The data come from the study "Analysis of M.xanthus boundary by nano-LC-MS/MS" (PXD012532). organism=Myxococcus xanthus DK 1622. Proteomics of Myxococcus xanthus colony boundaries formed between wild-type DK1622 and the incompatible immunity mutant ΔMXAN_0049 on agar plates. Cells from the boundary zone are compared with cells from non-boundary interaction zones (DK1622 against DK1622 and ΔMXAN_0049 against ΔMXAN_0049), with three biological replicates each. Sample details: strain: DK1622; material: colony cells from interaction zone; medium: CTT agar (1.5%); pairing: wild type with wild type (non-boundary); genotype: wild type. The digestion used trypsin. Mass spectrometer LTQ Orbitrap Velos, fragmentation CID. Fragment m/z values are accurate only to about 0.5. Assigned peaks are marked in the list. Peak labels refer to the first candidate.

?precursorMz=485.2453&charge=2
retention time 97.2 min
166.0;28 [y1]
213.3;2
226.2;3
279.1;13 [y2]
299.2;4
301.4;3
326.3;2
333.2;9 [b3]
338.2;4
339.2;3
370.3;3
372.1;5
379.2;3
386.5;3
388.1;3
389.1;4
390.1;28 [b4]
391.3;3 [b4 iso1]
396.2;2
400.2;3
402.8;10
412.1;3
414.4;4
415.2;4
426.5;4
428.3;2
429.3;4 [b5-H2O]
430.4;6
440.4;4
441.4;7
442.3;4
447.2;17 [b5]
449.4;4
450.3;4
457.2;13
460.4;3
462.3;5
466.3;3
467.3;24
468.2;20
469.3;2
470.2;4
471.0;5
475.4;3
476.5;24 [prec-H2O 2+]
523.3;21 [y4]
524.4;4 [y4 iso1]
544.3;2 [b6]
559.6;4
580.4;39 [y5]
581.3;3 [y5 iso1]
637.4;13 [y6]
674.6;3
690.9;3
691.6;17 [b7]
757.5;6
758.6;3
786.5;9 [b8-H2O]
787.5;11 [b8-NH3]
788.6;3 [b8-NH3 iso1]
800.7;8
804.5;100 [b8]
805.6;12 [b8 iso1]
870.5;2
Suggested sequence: FGQGGPFLF
Estimated probability: 99%
Calculated monoisotopic mass: 968.4756 Da
Mass error: +0.5 ppm
Explained intensity: 63%
Cleavages seen: 6 of 8
Source protein: Glutathione S-transferase domain protein (MXAN_0874, Q1DDY8)
Protein positions: 149-157
Organism: Myxococcus xanthus
Observed mass: 968.476 Da